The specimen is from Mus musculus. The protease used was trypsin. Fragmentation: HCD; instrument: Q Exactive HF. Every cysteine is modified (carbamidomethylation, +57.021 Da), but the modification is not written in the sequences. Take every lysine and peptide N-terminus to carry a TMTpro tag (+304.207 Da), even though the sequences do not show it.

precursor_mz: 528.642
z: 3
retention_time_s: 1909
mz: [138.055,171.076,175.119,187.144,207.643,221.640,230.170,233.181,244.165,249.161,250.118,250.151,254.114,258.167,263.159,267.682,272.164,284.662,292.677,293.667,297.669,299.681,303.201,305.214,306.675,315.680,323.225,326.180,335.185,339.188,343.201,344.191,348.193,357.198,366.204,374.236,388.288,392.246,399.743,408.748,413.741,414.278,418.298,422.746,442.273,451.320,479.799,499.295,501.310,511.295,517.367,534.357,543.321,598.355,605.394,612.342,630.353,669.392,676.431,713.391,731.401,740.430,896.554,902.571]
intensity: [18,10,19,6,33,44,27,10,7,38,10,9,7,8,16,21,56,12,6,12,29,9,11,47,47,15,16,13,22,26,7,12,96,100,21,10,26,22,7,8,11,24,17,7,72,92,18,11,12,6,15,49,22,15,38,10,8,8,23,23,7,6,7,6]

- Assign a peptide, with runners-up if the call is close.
  HTSTLAAM(ox)K
Est. probability: 99%

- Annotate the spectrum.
  y1 451.320, y2 598.355, y2^2 299.681, y3 669.392, y4 740.430, b1 442.273, b1^2 221.640, b2 543.321, b2^2 272.164, b3 630.353, b3^2 315.680, b4 731.401, b4^2 366.204, b5^2 422.746, y2-CH4SO 534.357, y2-CH4SO^2 267.682, y3-CH4SO 605.394, y4-CH4SO 676.431, b2-H2O^2 263.159, b3-H2O 612.342, b3-H2O^2 306.675, b4-H2O 713.391, b4-H2O^2 357.198, b5-H2O^2 413.741, a1 414.278, whole tag 305.214

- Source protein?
  Cohesin subunit SA-1 (Stag1, Q9D3E6), residues 220 to 228; it is shared, with other genes numbering 2.